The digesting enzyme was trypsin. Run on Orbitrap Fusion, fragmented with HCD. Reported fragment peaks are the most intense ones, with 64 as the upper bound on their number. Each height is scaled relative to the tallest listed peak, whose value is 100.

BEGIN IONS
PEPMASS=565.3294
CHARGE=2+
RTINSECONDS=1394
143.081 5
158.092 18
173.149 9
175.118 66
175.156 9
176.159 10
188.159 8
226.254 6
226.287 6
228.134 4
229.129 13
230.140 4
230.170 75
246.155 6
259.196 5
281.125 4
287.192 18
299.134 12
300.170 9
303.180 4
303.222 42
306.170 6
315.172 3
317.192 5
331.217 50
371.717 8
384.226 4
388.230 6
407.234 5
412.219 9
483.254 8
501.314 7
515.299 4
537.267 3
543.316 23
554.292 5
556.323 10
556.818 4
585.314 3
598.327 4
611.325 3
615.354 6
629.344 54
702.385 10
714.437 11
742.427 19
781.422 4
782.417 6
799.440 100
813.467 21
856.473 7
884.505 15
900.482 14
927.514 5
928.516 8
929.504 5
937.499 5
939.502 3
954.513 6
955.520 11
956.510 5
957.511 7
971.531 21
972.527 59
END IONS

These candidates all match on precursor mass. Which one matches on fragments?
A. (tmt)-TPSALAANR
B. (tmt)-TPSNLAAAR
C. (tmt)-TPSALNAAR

Selected: B, (tmt)-TPSNLAAAR.

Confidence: 99%
Matched peaks:
ion	m/z
y1 +R	175.118
y2 +A	246.155
y3 +A	317.192
y4 +A	388.230
y5 +L	501.314
y6 +N	615.354
y7 +S	702.385
y8 +P	799.440
b1 +(tmt)-T	331.217
b3 +PS	515.299
b4 +N	629.344
b5 +L	742.427
b6 +A	813.467
b7 +A	884.505
y1-NH3	158.092
y2-NH3	229.129
y6-NH3	598.327
y8-H2O	781.422
y8-NH3	782.417
a1	303.222
a5	714.437
prec-H2O^2+	556.323
prec-NH3^2+	556.818
AA internal	143.081
NL internal	228.134
PSN-H2O internal	281.125
PSN internal	299.134
PSNL internal	412.219
PSNLA internal	483.254
PSNLAA internal	554.292
intact tag	230.170